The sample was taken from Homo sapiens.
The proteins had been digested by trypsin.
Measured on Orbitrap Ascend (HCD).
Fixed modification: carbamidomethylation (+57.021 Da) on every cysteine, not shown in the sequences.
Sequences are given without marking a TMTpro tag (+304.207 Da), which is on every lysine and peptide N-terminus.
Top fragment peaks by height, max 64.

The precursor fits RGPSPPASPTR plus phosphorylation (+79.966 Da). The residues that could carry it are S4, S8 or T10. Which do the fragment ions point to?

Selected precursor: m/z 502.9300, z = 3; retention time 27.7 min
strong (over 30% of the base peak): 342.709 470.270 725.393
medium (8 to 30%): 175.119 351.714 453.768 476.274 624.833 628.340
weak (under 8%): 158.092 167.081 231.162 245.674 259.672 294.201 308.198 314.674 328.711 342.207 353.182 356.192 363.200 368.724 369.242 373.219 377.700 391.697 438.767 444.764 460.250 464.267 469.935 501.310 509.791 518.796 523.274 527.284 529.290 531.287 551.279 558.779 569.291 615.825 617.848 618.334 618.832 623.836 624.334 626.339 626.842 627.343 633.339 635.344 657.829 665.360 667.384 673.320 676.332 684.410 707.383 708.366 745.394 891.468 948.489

Evidence: y7^2 at 363.200, y6 at 628.340 and y7 at 725.393. Fits S4. Does not fit S8. S4 accounts for y7^2 at 363.200, y6 at 628.340 and y7 at 725.393, which T10 cannot do. The location is S4: RGPS[+79.9663]PPASPTR.

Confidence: 99%
Ions assigned: b4-H3PO4^2 = 342.709, y7 = 725.393, p-H3PO4^3 = 470.270, y6 = 628.340, y1 = 175.119, b4-H3PO4 = 684.410, y7^2 = 363.200, b3^2 = 308.198, y7-NH3 = 708.366, y7-H2O = 707.383, y5 = 531.287, b4^2 = 391.697, b2^2 = 259.672, b10-H3PO4^2 = 617.848, b8-H3PO4^2 = 518.796, b8-H2O^2 = 558.779, y6^2 = 314.674, b2-NH3 = 501.310, y3 = 373.219, y3-NH3 = 356.192, y1-NH3 = 158.092, b1^2 = 231.162, internal PPAS = 353.182, y10-H3PO4 = 948.489, y4 = 460.250, b10-H2O^2 = 657.829, y9-H3PO4 = 891.468, internal PPASPT = 551.279